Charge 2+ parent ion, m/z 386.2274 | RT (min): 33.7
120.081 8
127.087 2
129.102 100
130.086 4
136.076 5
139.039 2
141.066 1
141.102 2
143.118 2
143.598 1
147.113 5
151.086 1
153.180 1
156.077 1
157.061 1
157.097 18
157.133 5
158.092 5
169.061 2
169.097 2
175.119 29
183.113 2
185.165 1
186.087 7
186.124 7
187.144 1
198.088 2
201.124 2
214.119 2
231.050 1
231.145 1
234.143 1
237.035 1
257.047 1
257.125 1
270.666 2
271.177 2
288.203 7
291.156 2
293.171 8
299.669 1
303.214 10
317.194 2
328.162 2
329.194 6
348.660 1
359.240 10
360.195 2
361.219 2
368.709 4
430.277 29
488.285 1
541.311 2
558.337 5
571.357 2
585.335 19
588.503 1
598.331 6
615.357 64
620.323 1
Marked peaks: 129.10 -> a2; 157.10 -> b2; 158.09 -> y1-NH3; 175.12 -> y1; 186.09 -> int. GQ; 186.12 -> a3; 214.12 -> b3; 257.13 -> int. GQA; 271.18 -> y2-NH3; 288.20 -> y2; 299.67 -> y6-NH3++; 328.16 -> int. GQAA; 359.24 -> y3; 430.28 -> y4; 541.31 -> y5-NH3; 558.34 -> y5; 598.33 -> y6-NH3; 615.36 -> y6
Peptide matches:
* GVGQAAIR, secure
Modified residues: none
Molecular formula: C32H58N12O10
Mass error: +0.5 ppm
Explained intensity: 71%
From protein: Vinculin (VCL, P18206)
Protein positions: 513-520
Taxon: Homo sapiens
Residues whose order the peaks leave open: G1-V2

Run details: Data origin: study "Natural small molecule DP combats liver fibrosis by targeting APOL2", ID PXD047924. The specimen is from Homo sapiens. The sample: strain: LX-2; material: hepatic stellate cell lysate (in vitro labeling); comparison: 20 µM DP-PT probe versus 20 µM DP-PT probe plus 100 µM DP. Protein digestion was performed with trypsin. MS instrument: Q Exactive | fragmentation: HCD.